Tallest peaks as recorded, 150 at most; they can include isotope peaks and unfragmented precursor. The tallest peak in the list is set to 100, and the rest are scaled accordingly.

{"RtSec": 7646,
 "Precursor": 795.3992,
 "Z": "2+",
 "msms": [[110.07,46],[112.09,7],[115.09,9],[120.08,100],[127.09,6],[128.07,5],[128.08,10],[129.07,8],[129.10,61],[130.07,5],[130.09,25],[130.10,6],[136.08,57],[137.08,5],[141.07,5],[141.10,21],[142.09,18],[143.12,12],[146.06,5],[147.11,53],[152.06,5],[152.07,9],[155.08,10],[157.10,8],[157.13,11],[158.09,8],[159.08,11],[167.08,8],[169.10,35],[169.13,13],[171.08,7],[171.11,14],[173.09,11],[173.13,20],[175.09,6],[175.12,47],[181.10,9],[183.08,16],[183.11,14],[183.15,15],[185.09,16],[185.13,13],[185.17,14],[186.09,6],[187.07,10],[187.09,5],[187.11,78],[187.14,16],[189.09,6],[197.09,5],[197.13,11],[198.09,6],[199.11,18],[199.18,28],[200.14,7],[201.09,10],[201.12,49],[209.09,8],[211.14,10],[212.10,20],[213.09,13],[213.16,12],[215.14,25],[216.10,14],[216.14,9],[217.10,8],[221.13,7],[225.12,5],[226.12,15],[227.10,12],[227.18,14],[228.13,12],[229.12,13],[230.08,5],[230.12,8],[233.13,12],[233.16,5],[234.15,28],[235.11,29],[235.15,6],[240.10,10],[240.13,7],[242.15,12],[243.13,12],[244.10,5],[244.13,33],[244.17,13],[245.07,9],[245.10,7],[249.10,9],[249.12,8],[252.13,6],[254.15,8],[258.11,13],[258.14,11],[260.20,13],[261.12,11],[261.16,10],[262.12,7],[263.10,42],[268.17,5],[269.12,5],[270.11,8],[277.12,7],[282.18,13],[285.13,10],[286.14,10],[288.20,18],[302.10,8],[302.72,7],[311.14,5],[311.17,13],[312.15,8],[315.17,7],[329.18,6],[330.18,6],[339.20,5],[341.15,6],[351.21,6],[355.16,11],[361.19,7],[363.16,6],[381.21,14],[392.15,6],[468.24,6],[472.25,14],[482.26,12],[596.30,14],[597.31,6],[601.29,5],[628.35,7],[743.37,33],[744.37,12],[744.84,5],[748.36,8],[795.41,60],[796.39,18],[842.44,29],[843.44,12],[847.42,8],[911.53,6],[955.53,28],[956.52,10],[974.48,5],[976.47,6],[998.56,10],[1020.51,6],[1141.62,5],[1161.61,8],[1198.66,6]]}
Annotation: 120.08 -> immonium F; 129.10 -> y1-H2O; 147.11 -> y1; 263.10 -> b2; 743.37 -> y6; 842.44 -> y7; 235.11 -> a2; 955.53 -> y8; 234.15 -> y2; 130.09 -> y1-NH3; 596.30 -> y5; 381.21 -> y3; 482.26 -> y4; 216.14 -> y2-H2O; 748.36 -> b6; 847.42 -> b7; 302.10 -> DEG internal; 361.19 -> VFN internal; 392.15 -> b3; 1198.66 -> y10; 363.16 -> FNT internal; 597.31 -> y5 isotope; 976.47 -> b8-H2O; 1141.62 -> y9
Candidate sequences:
- FDEGK(+58.01)LVFNTFSK (prob. 70%)
Measured neutral mass: 1588.784 Da

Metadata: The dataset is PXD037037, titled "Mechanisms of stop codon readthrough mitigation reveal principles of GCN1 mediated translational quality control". The study covers Caenorhabditis elegans and Homo sapiens. Proteins were subjected to digestion with trypsin. Instrument: Q Exactive HF; fragmentation: HCD.